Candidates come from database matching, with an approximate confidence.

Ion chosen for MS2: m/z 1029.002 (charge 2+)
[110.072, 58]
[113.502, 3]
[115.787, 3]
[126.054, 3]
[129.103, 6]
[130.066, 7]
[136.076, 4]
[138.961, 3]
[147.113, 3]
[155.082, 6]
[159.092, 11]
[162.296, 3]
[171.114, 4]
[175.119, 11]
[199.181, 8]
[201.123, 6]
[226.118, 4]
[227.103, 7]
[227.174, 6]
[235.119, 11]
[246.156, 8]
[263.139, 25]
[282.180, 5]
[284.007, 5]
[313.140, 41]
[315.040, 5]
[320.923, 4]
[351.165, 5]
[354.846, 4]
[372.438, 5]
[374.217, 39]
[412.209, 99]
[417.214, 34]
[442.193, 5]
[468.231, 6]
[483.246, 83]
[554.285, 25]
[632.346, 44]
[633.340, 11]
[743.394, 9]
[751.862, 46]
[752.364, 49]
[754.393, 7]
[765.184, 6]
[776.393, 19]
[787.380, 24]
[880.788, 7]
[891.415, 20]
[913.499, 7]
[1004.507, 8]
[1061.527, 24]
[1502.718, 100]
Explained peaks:
175.119: y1
246.156: y2
374.217: y4
776.393: y8
891.415: y9
1004.507: y10
1061.527: y11
1502.718: y15
751.862: y15++
787.380: y16++
442.193: int. PESQ
752.364: y15++ 13C
ID: ALEVAAPESQGLDSSLDGAAR
Certainty: 90%
Other contenders: none close
Molecular formula: C85H141N25O34; Source protein: Transcription factor Sp6 (SP6, Q3SY56); Residues whose order the peaks leave open: A1-A5, P7-Q10, S14-D17, G18-A19

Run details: Sample origin: Homo sapiens. The digestion used trypsin. These are HCD spectra.